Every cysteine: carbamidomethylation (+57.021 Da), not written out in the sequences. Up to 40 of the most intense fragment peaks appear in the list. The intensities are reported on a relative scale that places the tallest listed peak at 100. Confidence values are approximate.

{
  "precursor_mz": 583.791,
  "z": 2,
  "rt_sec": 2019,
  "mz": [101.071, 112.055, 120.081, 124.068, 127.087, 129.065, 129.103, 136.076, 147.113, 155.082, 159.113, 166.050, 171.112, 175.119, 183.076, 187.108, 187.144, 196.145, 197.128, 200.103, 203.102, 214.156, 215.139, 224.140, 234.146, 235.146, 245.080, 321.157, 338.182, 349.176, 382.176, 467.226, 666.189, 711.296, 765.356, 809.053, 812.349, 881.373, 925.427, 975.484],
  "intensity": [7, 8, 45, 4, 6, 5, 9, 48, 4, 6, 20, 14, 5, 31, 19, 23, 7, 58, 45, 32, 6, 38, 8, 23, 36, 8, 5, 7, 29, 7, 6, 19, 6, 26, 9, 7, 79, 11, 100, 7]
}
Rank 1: QLLTEDEYR
Probability: 99%
PTMs: none
Theoretical neutral mass: 1165.5615 Da
Matched intensity: 56%
Bonds covered: 6 of 8
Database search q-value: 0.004
Measured neutral mass: 1165.567 Da
Cleavage: one end was not made by the enzyme
Order not shown by the fragments: Q1-L2, E5-D6
Fragment annotation:
y1 175.119
y2 338.182
y3 467.226
y5 711.296
y6 812.349
y7 925.427
y2-NH3 321.157
b2-H2O 224.140
a1 101.071
a2 214.156
internal LT-CO 187.144
internal LT-H2O 197.128
internal LT 215.139
Y immonium 136.076

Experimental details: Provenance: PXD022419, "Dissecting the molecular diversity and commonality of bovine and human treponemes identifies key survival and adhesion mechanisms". Experimental condition: organism: Treponema pedis; material: cell pellet. Protein digestion was performed with trypsin. Instrument used: Q Exactive.